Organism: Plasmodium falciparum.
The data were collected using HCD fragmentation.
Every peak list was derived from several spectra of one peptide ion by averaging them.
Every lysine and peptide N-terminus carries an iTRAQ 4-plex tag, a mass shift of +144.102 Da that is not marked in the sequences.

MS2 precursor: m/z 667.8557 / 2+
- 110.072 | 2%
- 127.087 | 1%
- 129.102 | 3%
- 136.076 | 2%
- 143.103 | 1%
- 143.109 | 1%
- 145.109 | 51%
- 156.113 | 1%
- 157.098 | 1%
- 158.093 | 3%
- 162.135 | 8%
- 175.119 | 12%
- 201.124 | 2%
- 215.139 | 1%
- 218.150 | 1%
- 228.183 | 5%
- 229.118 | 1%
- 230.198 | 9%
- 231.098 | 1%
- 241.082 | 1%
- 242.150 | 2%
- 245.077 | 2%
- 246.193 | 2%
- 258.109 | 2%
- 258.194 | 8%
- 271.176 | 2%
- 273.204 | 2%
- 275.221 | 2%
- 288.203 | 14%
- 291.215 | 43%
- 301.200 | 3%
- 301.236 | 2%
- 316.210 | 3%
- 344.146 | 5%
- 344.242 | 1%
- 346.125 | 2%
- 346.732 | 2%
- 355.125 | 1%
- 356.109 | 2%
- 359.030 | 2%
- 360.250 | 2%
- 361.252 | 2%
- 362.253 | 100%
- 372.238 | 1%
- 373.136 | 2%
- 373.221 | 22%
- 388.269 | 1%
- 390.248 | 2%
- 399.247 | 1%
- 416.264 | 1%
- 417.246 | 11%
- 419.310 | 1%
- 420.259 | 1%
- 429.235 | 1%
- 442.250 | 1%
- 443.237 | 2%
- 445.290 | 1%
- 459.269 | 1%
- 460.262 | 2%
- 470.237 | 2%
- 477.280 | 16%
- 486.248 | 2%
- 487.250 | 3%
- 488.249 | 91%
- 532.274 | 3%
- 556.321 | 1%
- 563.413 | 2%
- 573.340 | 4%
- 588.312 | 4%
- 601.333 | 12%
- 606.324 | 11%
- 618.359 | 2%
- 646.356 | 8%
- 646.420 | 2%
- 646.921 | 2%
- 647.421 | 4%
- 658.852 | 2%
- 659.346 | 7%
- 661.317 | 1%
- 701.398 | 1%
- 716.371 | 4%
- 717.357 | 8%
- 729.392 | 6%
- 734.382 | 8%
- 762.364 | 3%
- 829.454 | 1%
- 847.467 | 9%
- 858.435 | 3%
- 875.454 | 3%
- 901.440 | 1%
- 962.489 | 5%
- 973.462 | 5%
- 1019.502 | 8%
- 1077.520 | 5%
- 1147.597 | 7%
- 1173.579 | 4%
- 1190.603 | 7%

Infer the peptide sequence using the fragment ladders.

The precursor has m/z 667.8557 and charge 2+, which gives a neutral mass of 1333.697 Da.

We read the y series from the C-terminus, starting from water plus a proton (19.018):
y1 291.215: +272.197 = K(+144.10)
y2 362.253: +71.038 = A
y3 477.280: +115.027 = D
y4 606.324: +129.044 = E
y5 734.382: +128.058 = Q
y6 847.467: +113.085 = L/I
y7 962.489: +115.022 = D
y8 1077.520: +115.031 = D
Between the last y ion and the whole peptide (MH+): 257.18 = L/I with the terminal +144.10

b ions: N-terminus first, starting mass one proton (1.007):
b1 258.194: +257.187 = L/I with the terminal +144.10
b2 373.221: +115.027 = D
b3 488.249: +115.028 = D
b4 601.333: +113.084 = L/I
b5 729.392: +128.059 = Q
b6 858.435: +129.043 = E
b7 973.462: +115.027 = D
(MH+ - H2O) less the final b ion: 343.23 = a gap that could be A + K(+144.10)

The matching sequence is LDDIQEDAK, which has a calculated mass of 1333.697 Da. The steps do not tell L from I, so the letters chosen there are not shown by the ladders.

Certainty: near certain
Peak identities: tag ion = 145.109; internal-DI-CO = 201.124; internal-DI = 229.118; a1 = 230.198; internal-IQ = 242.150; internal-ED = 245.077; internal-QE = 258.109; b1 = 258.194; y1-H2O = 273.204; y1 = 291.215; internal-DDI = 344.146; y2-H2O = 344.242; internal-QED-H2O = 355.125; y2 = 362.253; internal-QED = 373.136; b2 = 373.221; y3-H2O = 459.269; b3-H2O = 470.237; y3 = 477.280; b3 = 488.249; a4 = 573.340; y4-H2O = 588.312; b4 = 601.333; y4 = 606.324; precursor-H2O++ = 658.852; precursor-NH3++ = 659.346; a5 = 701.398; y5-H2O = 716.371; y5-NH3 = 717.357; b5 = 729.392; y5 = 734.382; y6-H2O = 829.454; y6 = 847.467; b6 = 858.435; y7 = 962.489; b7 = 973.462; y8 = 1077.520